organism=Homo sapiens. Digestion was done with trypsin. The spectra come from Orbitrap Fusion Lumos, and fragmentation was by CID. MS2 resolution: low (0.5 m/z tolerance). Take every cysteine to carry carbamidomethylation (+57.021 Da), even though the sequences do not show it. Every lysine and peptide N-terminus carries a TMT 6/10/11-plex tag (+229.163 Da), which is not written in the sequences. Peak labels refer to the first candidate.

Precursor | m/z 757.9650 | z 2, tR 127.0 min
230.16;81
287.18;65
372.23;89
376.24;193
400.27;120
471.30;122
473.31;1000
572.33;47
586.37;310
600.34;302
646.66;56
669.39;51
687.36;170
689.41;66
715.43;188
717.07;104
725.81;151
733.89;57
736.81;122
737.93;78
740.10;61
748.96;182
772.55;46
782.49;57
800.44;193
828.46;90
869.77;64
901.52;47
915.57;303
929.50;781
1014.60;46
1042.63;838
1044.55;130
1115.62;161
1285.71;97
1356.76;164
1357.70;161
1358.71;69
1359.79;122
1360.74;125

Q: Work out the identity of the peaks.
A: y2 at 473.31; b8 at 1042.63; b7 at 929.50; y3 at 586.37; y6 at 915.57; b4 at 600.34; y1 at 376.24; b6 at 800.44; y4 at 715.43; p-H2O++ at 748.96; b5 at 687.36; y8 at 1115.62; y7 at 1044.55; b3 at 471.30; b2 at 400.27; y5 at 828.46; a2 at 372.23; b1 at 287.18; b6-H2O at 782.49; b5-H2O at 669.39; a4 at 572.33; a7 at 901.52; a8 at 1014.60; a6 at 772.55

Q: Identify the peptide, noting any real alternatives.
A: GLAESLELPK
Confidence in the match: 0.99

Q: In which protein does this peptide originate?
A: Fanconi anemia group E protein (FANCE, Q9HB96), residues 273 to 282.

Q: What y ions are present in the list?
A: y1, y2, y3, y4, y5, y6, y7 and y8.

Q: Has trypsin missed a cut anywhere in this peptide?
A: None present.

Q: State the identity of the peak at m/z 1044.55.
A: The signal at m/z 1044.55 is annotated y7: the last 7 residues (ESLELPK), charge 1+.